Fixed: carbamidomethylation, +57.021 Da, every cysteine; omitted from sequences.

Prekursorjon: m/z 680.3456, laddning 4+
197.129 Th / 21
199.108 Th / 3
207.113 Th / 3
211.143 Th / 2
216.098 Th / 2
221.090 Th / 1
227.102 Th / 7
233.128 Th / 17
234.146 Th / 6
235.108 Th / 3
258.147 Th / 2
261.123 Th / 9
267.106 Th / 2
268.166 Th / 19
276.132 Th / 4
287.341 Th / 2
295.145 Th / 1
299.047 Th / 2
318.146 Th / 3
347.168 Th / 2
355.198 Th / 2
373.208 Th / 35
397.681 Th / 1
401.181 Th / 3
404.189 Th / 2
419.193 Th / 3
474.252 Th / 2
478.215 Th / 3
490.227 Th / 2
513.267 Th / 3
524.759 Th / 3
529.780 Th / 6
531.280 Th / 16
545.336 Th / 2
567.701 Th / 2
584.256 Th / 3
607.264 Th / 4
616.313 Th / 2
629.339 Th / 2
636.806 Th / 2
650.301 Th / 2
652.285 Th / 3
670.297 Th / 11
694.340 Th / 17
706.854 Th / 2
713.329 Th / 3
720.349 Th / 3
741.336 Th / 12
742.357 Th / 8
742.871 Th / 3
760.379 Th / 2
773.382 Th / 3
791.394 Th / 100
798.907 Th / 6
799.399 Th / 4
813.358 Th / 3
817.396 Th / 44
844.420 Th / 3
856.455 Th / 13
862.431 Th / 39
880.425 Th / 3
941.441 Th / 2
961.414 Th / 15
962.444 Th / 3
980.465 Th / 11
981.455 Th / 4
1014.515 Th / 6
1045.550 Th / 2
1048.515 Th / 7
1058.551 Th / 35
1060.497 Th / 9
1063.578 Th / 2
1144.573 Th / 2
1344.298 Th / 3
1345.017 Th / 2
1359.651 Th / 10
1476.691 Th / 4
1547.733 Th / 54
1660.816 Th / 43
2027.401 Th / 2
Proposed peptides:
1) AVM(ox)DKHDKPYAGFAIPVAPYGTPEK - 0.99
Chemical formula: C125H188N30O36S | Intensity explained: 65% | Cleavages seen: 12 of 24 | Order not shown by the fragments: A1-M3, D4-D7, K8-A11, G12-F13, P16-V17, P23-K25
Fragment assignments:
791.39: y7
1547.73: b14
1660.82: b15
862.43: y8
373.21: y3
1058.55: y10
197.13: int. PV
268.17: int. PVA
233.13: int. PY-CO
694.34: y6
531.28: y5
261.12: int. PY
227.10: int. PE
529.78: y10++
276.13: int. AGF
1476.69: b13
419.19: int. PYGT
513.27: y5-H2O
773.38: y7-H2O
844.42: y8-H2O
235.11: int. YA
318.15: b3
813.36: b7
199.11: int. TP
207.11: int. YA-CO
355.20: y3-H2O
474.25: y4
347.17: int. AGFA
258.15: y2-H2O
636.81: b11++
211.14: int. IP

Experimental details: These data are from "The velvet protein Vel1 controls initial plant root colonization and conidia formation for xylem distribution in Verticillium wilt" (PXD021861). Derived from Verticillium dahliae JR2. Mycelium grown 72 h in potato dextrose medium; lysate GFP-Trap pull-down, glycine elution, chloroform-methanol precipitation, RapiGest, trypsin digestion, StageTip cleanup; nanoLC on PepMap C18 50 cm column, Q Exactive HF, HCD, label-free quantification. Sample conditions: strain: JR2; material: mycelium; medium: potato dextrose medium; time: 72 h growth; extract: GFP-Trap affinity pull-down. Enzyme used for proteolysis: trypsin. The instrument used was Q Exactive HF. These are deconvoluted peaks, so an ion of higher charge, the precursor included, can appear at its 1+ m/z.